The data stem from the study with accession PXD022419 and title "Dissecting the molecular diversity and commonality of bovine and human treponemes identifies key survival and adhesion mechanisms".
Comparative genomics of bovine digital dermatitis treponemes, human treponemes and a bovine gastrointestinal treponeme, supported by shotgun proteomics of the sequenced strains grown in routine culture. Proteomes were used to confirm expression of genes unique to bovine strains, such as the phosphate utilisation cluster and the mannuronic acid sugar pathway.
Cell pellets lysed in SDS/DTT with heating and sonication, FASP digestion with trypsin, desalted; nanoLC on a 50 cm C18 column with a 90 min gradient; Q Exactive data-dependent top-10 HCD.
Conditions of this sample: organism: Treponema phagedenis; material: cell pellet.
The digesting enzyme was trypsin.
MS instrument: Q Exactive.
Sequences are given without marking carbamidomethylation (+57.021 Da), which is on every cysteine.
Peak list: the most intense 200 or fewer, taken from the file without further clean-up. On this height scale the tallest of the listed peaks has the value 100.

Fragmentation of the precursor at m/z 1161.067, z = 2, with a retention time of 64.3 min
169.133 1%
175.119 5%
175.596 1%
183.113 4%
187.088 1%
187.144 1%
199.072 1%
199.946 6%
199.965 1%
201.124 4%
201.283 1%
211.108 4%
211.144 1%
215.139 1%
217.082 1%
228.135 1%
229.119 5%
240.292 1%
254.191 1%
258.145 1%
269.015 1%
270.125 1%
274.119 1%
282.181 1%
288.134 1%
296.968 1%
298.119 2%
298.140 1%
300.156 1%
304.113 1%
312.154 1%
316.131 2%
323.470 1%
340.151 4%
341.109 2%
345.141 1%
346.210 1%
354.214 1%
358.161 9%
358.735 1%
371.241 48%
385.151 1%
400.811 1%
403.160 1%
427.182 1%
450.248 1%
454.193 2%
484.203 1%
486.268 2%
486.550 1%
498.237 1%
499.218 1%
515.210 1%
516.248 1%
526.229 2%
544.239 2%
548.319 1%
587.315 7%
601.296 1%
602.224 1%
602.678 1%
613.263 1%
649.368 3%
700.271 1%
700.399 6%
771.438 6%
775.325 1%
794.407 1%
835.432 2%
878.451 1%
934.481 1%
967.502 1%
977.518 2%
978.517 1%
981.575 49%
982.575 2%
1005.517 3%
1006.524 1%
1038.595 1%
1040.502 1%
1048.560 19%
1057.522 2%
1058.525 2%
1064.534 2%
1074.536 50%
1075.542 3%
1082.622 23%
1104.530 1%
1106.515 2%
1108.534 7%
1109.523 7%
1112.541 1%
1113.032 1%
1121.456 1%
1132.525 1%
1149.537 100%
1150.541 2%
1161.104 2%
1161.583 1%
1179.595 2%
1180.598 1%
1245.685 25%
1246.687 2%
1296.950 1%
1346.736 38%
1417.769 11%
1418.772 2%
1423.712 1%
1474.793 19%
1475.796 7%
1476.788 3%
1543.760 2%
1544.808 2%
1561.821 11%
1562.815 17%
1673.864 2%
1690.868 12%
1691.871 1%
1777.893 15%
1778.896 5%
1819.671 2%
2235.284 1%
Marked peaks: 175.119 [y1 +R] | 371.241 [y3 +PV] | 486.268 [y4 +D] | 587.315 [y5 +T] | 700.399 [y6 +I] | 771.438 [y7 +A] | 981.575 [y9 +PI] | 1082.622 [y10 +T] | 1245.685 [y11 +Y] | 1346.736 [y12 +T] | 1417.769 [y13 +A] | 1474.793 [y14 +G] | 1561.821 [y15 +S] | 1690.868 [y16 +E] | 1777.893 [y17 +S] | 229.119 [b2 +EV] | 358.161 [b3 +E] | 544.239 [b4 +W] | 354.214 [y3-NH3] | 1544.808 [y15-NH3] | 211.108 [b2-H2O] | 340.151 [b3-H2O] | 526.229 [b4-H2O] | 613.263 [b5-H2O] | 201.124 [a2] | 516.248 [a4] | 187.144 [int(IT-CO)] | 199.072 [int(SE-H2O)] | 211.144 [int(PI)] | 215.139 [int(IT)] | 217.082 [int(SE)] | 274.119 [int(WS)] | 282.181 [int(PIA)] | 288.134 [int(EW-CO)] | 298.119 [int(EW-H2O)] | 304.113 [int(SES)] | 312.154 [int(DPV)] | 316.131 [int(EW)] | 345.141 [int(ESGA)] | 385.151 [int(EWS-H2O)] | 403.160 [int(EWS)] | 982.575 [y9+i] | 1246.687 [y11+i] | 1418.772 [y13+i] | 1475.796 [y14+i] | 1476.788 [y14+2i] | 1562.815 [y15+i] | 1691.871 [y16+i] | 1778.896 [y17+i]
Best hit: EVEWSESGATYTPIAITDPVR
Posterior probability: 99%
Other contenders: none in contention
Mods: none
Cleavages seen: 17 of 20
Protein: DNA ligase (ligA, A0A0B7GSA1)
Neutral mass: 2320.119 Da